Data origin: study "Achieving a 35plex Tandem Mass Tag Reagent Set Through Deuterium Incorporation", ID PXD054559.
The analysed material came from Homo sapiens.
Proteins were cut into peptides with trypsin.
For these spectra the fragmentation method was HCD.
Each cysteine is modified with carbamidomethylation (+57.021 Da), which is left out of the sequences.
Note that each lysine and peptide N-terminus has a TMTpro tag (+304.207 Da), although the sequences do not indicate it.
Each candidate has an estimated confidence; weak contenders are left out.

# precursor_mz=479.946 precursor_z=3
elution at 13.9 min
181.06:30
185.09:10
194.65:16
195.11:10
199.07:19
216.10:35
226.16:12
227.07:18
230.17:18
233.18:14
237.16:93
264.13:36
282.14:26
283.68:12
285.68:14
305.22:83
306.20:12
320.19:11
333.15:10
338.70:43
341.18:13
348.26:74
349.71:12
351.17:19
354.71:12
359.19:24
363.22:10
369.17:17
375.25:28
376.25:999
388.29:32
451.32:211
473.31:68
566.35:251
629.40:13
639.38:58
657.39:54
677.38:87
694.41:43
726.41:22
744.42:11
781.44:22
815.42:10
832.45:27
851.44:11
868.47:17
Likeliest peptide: APPSSQDK - 99%
PTMs: only the fixed ones | Formula: C50[13C]14H106N12[15N]4O20 | Matched intensity: 83% | Cleavages seen: 7 of 7 | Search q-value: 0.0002 | Organism: Homo sapiens | Observed mass: 1436.816 Da | Order not fixed by the main ion series: none
Peak labels:
181.06:30 unknown
185.09:10 int. PS
194.65:16 unknown
195.11:10 int. PP
199.07:19 unknown
216.10:35 int. SQ
226.16:12 y1++
227.07:18 unknown
230.17:18 unknown
233.18:14 unknown
237.16:93 unknown
264.13:36 int. PPS-H2O
282.14:26 int. PPS
283.68:12 y2++
285.68:14 unknown
305.22:83 tag ion
306.20:12 unknown
320.19:11 unknown
333.15:10 unknown
338.70:43 y3-H2O++
341.18:13 unknown
348.26:74 a1
349.71:12 unknown
351.17:19 unknown
354.71:12 unknown
359.19:24 unknown
363.22:10 unknown
369.17:17 int. PPSS
375.25:28 unknown
376.25:999 b1
388.29:32 unknown
451.32:211 y1
473.31:68 b2
566.35:251 y2
629.40:13 a4
639.38:58 b4-H2O
657.39:54 b4
677.38:87 y3-NH3
694.41:43 y3
726.41:22 b5-H2O
744.42:11 b5
781.44:22 y4
815.42:10 unknown
832.45:27 unknown
851.44:11 y5-NH3
868.47:17 y5